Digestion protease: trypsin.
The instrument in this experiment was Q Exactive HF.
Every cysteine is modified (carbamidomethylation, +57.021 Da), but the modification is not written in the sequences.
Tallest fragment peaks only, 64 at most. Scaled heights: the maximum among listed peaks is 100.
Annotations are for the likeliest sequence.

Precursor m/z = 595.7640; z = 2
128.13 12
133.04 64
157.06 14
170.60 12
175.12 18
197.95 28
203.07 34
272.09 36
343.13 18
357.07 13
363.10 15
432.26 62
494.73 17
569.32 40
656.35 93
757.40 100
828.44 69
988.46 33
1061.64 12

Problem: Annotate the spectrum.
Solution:
  175.12 y1 +R
  432.26 y4 +GSL
  569.32 y5 +H
  656.35 y6 +S
  757.40 y7 +T
  828.44 y8 +A
  988.46 y9 +C
  494.73 y9^2
  203.07 b2 +SD
  363.10 b3 +C
  133.04 immonium C(cam)

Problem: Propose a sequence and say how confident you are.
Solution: {"SDCATSHGSLR": "99%"}

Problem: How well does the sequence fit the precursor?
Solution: By calculation the m/z is 595.7646, which means an error of -1.0 ppm.

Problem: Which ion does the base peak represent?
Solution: The peak at m/z 757.40 belongs to y7, i.e. the last 7 residues (TSHGSLR), charge 1+.